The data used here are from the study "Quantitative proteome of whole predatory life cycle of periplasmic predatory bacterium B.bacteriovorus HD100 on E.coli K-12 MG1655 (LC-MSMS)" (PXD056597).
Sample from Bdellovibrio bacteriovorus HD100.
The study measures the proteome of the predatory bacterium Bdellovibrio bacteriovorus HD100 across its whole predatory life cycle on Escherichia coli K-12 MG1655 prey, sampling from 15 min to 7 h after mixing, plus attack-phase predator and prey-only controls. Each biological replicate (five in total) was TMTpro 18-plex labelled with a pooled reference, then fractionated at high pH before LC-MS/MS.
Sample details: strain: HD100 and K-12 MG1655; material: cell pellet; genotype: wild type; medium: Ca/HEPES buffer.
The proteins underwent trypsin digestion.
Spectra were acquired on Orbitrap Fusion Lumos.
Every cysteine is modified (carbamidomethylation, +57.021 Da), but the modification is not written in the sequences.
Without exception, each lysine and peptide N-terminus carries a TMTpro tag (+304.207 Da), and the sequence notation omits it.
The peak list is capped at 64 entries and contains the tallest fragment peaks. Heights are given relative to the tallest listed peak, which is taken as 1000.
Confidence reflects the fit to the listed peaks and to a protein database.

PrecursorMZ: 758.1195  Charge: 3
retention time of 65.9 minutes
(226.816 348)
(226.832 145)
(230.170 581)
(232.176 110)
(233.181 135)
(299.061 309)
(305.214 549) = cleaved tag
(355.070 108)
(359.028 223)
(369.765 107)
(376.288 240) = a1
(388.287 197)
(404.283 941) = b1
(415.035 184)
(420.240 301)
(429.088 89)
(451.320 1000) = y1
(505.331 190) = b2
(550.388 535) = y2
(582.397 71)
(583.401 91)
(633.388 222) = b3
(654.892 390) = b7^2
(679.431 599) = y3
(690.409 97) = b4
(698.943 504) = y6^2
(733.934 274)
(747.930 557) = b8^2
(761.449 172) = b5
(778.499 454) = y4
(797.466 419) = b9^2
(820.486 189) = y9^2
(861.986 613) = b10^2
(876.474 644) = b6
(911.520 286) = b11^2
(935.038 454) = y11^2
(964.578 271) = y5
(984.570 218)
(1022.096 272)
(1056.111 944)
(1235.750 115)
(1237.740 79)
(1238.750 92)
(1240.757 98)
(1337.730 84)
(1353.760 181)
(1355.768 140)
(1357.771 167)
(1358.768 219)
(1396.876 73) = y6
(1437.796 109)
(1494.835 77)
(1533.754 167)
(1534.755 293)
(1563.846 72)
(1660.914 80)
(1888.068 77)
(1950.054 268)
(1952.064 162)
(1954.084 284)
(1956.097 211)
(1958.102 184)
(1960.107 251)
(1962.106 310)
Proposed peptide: VTQGADKWVEVK
Estimated probability: 99%
Close rivals: none in contention
Molecular formula: C85[13C]21H173N19[15N]6O28 | Monoisotopic mass: 2271.3409 Da | Mass error: -1.8 ppm | Explained intensity: 53% | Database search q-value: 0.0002 | Protein: tRNA (guanosine(18)-2'-O)-methyltransferase (spoU, Q6MNP1) | Order not fixed by the main ion series: none